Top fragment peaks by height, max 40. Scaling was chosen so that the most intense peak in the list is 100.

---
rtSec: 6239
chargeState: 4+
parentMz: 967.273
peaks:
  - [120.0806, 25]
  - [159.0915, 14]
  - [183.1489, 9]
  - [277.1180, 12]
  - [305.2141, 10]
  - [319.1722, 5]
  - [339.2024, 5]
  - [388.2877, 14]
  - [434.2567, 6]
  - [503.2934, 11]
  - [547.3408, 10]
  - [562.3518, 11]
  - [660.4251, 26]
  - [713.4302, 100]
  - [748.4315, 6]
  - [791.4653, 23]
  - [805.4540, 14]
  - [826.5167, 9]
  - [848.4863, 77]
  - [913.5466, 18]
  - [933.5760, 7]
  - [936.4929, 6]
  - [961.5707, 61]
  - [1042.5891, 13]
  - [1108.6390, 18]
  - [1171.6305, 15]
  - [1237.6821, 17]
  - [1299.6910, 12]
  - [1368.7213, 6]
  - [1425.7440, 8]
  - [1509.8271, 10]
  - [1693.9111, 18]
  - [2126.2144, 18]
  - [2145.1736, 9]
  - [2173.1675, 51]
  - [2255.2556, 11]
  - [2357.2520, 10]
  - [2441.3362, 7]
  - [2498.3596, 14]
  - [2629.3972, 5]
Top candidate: (tmtpro)-ELLMGIFEMGWEK(tmtpro)PSPIQEESIPIALSGR
Probability correct: 0.99
Mods: a TMTpro tag on the N-terminus and a TMTpro tag on K13 | Calculated mass: 3865.0655 Da | Explained intensity: 96% | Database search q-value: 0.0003 | Protein: Probable ATP-dependent RNA helicase DDX6 (Ddx6, D3ZD73) | Location: 106-134 | Species: Rattus norvegicus | Measured neutral mass: 3865.063 Da
Fragment matches:
  319.17 y_3
  503.29 y_5
  713.43 y_7
  826.52 y_8
  913.55 y_9
  1042.59 y_10
  1171.63 y_11
  1299.69 y_12
  1509.83 y_14
  1693.91 y_16
  2126.21 y_17
  2255.26 y_18
  2441.34 y_19
  2498.36 y_20
  2629.40 y_21
  434.26 b_1
  547.34 b_2
  660.43 b_3
  791.47 b_4
  848.49 b_5
  961.57 b_6
  1108.64 b_7
  1237.68 b_8
  1368.72 b_9
  1425.74 b_10
  2173.17 b_13
  2357.25 b_15
  933.58 a_6
  2145.17 a_13
  277.12 internal-FE
  339.20 internal-PIQ
  562.35 internal-EK(tmtpro)
  748.43 internal-WEK(tmtpro)
  805.45 internal-GWEK(tmtpro)
  120.08 Imm-F
  159.09 Imm-W
  305.21 tag ion

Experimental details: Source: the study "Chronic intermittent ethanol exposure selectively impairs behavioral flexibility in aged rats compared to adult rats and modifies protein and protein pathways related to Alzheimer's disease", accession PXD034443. Organism(s): Rattus norvegicus. Hippocampus homogenized in 8 M urea/HEPES by sonication, reduced with TCEP, alkylated with iodoacetamide, trypsin digested; TMTpro labelled, fractionated, phosphopeptides enriched for phospho runs; analysed on Q Exactive HF. The digestion used trypsin. Measured on Q Exactive HF.